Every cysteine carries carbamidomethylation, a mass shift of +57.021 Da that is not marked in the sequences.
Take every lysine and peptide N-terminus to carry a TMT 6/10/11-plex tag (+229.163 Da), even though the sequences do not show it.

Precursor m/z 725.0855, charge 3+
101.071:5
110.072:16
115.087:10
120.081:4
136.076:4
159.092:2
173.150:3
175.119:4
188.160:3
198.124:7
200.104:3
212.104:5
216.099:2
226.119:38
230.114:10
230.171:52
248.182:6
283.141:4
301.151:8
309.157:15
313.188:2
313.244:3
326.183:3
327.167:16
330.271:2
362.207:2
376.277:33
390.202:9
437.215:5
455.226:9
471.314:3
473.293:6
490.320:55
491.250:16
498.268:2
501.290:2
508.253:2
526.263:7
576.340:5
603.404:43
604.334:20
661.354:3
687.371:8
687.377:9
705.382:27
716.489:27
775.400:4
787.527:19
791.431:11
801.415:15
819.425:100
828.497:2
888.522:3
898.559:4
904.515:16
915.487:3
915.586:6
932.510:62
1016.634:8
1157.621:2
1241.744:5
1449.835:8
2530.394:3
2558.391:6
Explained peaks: y1 (376.277); y2 (490.320); y3 (603.404); y4 (716.489); y5 (787.527); y6 (915.586); y7 (1016.634); y9 (1241.744); b1 (390.202); b2 (491.250); b3 (604.334); b4 (705.382); b5 (819.425); b6 (932.510); b8 (1157.621); y2-NH3 (473.293); y6-NH3 (898.559); b4-H2O (687.371); b5-H2O (801.415); b6-NH3 (915.487); a1 (362.207); a3 (576.340); a5 (791.431); a6 (904.515); internal-PQ-CO (198.124); internal-QA (200.104); internal-QT-H2O (212.104); internal-TN (216.099); internal-PQ (226.119); internal-QT (230.114); internal-TQA-H2O (283.141); internal-TQA (301.151); internal-PQT-H2O (309.157); internal-QAL (313.188); internal-PQT (327.167); internal-PQTQ (455.226); internal-PQTQA (526.263); imm. Q (101.071); cleaved tag (230.171)
Call: CTLTNIPQTQALLNK (very strong)
PTMs: only the fixed ones
Formula: C89[13C]8H167N23[15N]2O28S
Calculated monoisotopic mass: 2172.2342 Da
Precursor error: +0.2 ppm
Matched intensity: 86%
Bonds covered: 13 of 14
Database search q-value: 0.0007

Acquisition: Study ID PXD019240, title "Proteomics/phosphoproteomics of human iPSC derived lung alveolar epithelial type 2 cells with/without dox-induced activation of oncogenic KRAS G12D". Origin (species): Homo sapiens. The proteins were cleaved with trypsin. Measured on Q Exactive HF-X. Fragments with a clear isotope pattern were recalculated as singly charged ions.